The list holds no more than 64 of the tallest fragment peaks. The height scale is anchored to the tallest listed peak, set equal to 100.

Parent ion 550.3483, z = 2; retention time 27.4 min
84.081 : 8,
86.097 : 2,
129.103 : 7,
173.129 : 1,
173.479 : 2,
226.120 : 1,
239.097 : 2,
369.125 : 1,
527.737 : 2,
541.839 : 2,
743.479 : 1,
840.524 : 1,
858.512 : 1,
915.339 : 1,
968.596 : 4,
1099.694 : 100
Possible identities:
1. KLDKINKQL (prob. 0.90)
Bond coverage: 4 of 8 | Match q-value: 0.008 | Precursor neutral mass: 1098.682 Da | Order not fixed by the main ion series: K1-L2, K4-K7
Ions assigned: immonium K-NH3 (84.081) | b8 (968.596) | immonium L/I (86.097) | precursor-NH3++ (541.839) | b7 (840.524) | y7 (858.512) | y6 (743.479)

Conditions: Sample organism: Homo sapiens. The peptides were analyzed without enzymatic digestion. The measurements were made on Orbitrap Fusion.